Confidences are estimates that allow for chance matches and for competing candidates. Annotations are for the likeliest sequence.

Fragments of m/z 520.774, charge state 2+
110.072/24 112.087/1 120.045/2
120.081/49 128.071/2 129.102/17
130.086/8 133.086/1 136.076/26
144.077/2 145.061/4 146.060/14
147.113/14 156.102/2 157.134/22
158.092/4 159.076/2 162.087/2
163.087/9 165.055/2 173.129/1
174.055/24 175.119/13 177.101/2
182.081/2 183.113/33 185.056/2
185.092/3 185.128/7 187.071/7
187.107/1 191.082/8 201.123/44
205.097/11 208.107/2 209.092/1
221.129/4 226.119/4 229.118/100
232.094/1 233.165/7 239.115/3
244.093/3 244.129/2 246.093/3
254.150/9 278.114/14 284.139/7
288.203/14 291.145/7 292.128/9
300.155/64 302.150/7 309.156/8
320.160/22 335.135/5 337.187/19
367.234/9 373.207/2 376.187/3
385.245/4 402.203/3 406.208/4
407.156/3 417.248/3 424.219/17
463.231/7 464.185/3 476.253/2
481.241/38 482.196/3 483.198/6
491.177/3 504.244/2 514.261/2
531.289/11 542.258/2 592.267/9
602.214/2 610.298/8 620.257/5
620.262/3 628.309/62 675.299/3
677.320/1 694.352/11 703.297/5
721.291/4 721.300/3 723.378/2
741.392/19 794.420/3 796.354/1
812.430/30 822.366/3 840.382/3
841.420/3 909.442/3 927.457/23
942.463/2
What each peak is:
* 229.118 = b2+
* 300.155 = b3+
* 628.309 = y5+
* 120.081 = F immonium
* 201.123 = a2+
* 481.241 = y4+
* 812.430 = y7+
* 927.457 = y8+
* 157.134 = internal AL-CO
* 320.160 = y2-NH3+
* 337.187 = y2+
* 741.392 = y6+
* 424.219 = y3+
* 129.102 = y1-H2O+
* 278.114 = internal SW(kyn)
* 147.113 = y1+
* 205.097 = internal FG
* 292.128 = internal FGS
* 610.298 = y5-H2O+
* 130.086 = y1-NH3+
* 185.128 = internal AL
* 463.231 = y4-H2O+
* 187.071 = internal DA
* 335.135 = internal GSW(kyn)
* 145.061 = internal GS
* 406.208 = y3-H2O+
* 794.420 = y7-H2O+
* 909.442 = y8-H2O+
* 159.076 = internal DA-CO
* 723.378 = y6-H2O+
* 177.101 = internal FG-CO
Proposed peptide: LDALFGSW(kyn)K, fairly high
Modifications: oxidation to kynurenine on W8
Formula: C49H73N11O14
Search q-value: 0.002
Source protein: LOW QUALITY PROTEIN: 60S ribosomal protein L4 (LOC118281114, A0A9R0F2P5)
Location: 258-266
Residues the ladder does not order: none

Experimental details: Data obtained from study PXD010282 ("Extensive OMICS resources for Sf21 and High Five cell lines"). Species in the dataset: Spodoptera frugiperda and Trichoplusia ni. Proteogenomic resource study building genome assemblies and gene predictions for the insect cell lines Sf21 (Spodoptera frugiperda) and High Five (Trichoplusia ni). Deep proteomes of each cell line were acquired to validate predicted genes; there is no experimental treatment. Recorded for this sample: strain: Sf21; material: cells; extract: tryptic peptides, high pH reversed-phase prefractionated; method: MaxQuant Andromeda peak list, HCD FTMS. Enzyme used for proteolysis: trypsin. Where isotope peaks gave a fragment's charge, it was converted to its singly charged m/z.